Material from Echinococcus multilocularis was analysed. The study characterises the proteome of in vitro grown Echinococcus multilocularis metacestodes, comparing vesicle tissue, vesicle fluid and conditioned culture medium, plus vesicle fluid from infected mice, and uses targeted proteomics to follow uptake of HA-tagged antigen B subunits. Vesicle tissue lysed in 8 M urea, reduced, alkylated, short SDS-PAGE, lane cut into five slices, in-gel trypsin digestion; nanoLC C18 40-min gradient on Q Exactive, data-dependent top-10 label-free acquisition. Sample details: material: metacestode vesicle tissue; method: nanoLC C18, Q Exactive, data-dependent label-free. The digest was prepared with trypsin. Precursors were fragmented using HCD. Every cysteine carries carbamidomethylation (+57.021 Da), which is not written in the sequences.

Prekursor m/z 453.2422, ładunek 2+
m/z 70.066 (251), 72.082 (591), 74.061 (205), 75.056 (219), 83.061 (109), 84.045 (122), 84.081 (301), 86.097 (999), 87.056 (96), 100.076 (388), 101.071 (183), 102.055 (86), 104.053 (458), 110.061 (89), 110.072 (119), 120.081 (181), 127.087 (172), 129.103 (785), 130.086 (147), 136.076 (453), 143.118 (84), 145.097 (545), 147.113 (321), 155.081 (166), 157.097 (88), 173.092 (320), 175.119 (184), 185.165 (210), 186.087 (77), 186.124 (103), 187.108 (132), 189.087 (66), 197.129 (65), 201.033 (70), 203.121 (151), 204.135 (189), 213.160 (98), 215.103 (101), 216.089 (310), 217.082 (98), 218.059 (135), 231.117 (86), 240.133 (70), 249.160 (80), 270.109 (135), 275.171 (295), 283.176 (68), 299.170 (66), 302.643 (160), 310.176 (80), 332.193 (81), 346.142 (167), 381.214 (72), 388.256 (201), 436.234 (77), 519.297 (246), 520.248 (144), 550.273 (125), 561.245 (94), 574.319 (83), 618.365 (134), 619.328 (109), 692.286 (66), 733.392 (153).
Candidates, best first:
1. ATDVMLAGK | 99%
Chemical formula: C38H68N10O13S
Error: +1.2 ppm
Intensity explained: 58%
Backbone bonds with an ion: 7 of 8
Protein: Adenosylhomocysteinase (EmuJ_000076900, A0A087VXV3)
Residues: 204-212
Protein's organism: Echinococcus multilocularis
Precursor neutral mass: 904.470 Da
Residues the ladder does not order: A1-T2
Peak assignments: 86.10 imm L/I, 129.10 y1-H2O, 72.08 imm V, 145.10 a2, 104.05 imm M, 147.11 y1, 173.09 b2, 84.08 imm K-NH3, 275.17 y3, 519.30 y5, 74.06 imm T, 388.26 y4, 204.14 y2, 346.14 int DVM, 155.08 b2-H2O, 733.39 y7, 203.12 int VM-CO, 130.09 y1-NH3, 270.11 b3-H2O, 618.37 y6, 187.11 y2-NH3, 186.12 y2-H2O, 215.10 int DV, 217.08 int TD, 231.12 int VM, 189.09 int TD-CO